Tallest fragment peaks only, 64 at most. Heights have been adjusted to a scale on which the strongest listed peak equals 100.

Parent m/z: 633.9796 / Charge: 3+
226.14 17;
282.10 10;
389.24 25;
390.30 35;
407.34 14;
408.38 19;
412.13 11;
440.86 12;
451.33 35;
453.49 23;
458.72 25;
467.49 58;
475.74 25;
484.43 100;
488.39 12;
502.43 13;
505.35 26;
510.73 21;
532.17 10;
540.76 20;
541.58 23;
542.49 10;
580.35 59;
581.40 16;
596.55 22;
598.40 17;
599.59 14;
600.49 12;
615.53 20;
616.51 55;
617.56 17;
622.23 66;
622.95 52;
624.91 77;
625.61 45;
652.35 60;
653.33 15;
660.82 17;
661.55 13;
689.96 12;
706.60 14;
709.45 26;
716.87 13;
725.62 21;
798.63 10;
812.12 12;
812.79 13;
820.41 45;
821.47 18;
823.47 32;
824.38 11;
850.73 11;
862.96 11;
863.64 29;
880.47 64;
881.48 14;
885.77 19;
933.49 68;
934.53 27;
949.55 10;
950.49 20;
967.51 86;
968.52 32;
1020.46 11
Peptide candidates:
* FKVNYPAISGNEEFER: 99%
Elemental formula: C86H126N22O27 | Theoretical neutral mass: 1898.9163 Da | Intensity explained: 57% | Bond coverage: 10 of 15 | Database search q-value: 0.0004 | Protein's organism: Magallana gigas | Observed mass: 1898.917 Da
Assignments:
| m/z | ion |
|---|---|
| 440.86 | y7 2+ |
| 451.33 | y3 |
| 467.49 | b8 2+ |
| 484.43 | y8 2+ |
| 540.76 | y9 2+ |
| 580.35 | y4 |
| 581.40 | y4 isotope |
| 596.55 | b11 2+ |
| 624.91 | y11 2+ |
| 652.35 | b5 |
| 653.33 | b5 isotope |
| 660.82 | b12 2+ |
| 706.60 | y12 2+ |
| 709.45 | y5 |
| 725.62 | b13 2+ |
| 820.41 | b7 |
| 821.47 | b7 isotope |
| 823.47 | y6 |
| 824.38 | y6 isotope |
| 863.64 | b15 2+ |
| 880.47 | y7 |
| 881.48 | y7 isotope |
| 933.49 | b8 |
| 934.53 | b8 isotope |
| 950.49 | y8-NH3 |
| 967.51 | y8 |
| 968.52 | y8 isotope |

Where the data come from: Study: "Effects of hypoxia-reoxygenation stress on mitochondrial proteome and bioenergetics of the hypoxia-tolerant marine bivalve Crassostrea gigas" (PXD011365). Origin (species): Magallana gigas. Conditions of this sample: material: gill mitochondria. Proteins were cut into peptides with trypsin. The spectra were recorded with CID fragmentation. Low-resolution MS/MS; allow 0.5 m/z on fragment masses.